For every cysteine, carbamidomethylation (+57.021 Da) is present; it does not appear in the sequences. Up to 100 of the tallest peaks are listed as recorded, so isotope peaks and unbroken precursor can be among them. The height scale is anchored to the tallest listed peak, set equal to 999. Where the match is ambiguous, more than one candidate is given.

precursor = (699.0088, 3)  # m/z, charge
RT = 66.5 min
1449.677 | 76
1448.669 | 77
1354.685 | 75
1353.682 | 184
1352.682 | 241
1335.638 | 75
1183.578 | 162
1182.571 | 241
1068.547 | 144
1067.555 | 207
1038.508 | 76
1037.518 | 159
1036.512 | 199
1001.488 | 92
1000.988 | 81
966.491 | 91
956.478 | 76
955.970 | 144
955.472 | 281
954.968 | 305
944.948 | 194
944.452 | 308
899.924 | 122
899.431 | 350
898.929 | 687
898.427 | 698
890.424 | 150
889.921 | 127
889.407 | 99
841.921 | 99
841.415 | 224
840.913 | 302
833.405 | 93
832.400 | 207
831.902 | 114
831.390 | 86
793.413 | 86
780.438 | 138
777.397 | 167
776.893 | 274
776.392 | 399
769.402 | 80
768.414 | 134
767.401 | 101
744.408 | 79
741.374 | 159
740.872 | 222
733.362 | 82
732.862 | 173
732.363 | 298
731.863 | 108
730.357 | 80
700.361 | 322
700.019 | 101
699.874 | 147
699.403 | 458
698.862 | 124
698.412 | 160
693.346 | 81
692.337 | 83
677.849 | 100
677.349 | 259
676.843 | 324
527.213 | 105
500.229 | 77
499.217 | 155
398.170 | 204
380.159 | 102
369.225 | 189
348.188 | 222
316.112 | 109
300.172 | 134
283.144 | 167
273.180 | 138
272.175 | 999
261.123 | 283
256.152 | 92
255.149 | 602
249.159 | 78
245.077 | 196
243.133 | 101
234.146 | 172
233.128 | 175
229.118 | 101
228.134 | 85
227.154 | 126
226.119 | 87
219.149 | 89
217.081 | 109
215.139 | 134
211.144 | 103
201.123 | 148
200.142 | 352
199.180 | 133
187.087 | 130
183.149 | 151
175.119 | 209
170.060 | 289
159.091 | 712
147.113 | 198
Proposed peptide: WLDEAQGLDTADRYINSK, probability 99%
Chemical formula: C91H139N25O32; Precursor error: +1.3 ppm; Matched intensity: 58%; From protein: N-alpha-acetyltransferase 15, NatA auxiliary subunit (A0A7M7Q6R8); Residues: 429-446; Protein's organism: Nasonia vitripennis; Precursor neutral mass: 2094.005 Da
Assignments: y1 at 147.113, immonium W at 159.091, int(LD-28) at 201.123, int(DT) at 217.081, int(IN) at 228.134, int(LD) at 229.118, y2 at 234.146, int(DE) at 245.077, a2 at 272.175, a2 isotope at 273.180, b2 at 300.172, int(DEA) at 316.112, y3 at 348.188, y12(2+) at 676.843, y12(2+) isotope at 677.349, y12(2+) 2nd isotope at 677.849, y13-18(2+) at 731.863, y13-17(2+) at 732.363, y13-17(2+) isotope at 732.862, y13-17(2+) 2nd isotope at 733.362, y13(2+) at 740.872, y13(2+) isotope at 741.374, y14(2+) at 776.392, y14(2+) isotope at 776.893, y14(2+) 2nd isotope at 777.397, y6 at 780.438, y15-18(2+) at 831.902, y15-17(2+) at 832.400, y15(2+) at 840.913, y15(2+) isotope at 841.415, y15(2+) 2nd isotope at 841.921, y16-17(2+) at 889.921, y16-17(2+) isotope at 890.424, y16(2+) at 898.427, y16(2+) isotope at 898.929, y16(2+) 2nd isotope at 899.431, y16(2+) 3rd isotope at 899.924, y17(2+) at 954.968, y17(2+) isotope at 955.472, y17(2+) 2nd isotope at 955.970, y17(2+) 3rd isotope at 956.478, y8 at 966.491, y9 at 1067.555, y10 at 1182.571, y10 isotope at 1183.578, y12 at 1352.682, y12 isotope at 1353.682, y12 2nd isotope at 1354.685

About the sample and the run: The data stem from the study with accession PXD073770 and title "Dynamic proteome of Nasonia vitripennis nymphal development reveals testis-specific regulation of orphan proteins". Sample species: Nasonia vitripennis. Peptides were generated by digestion with trypsin. Acquisition was done on Q Exactive HF.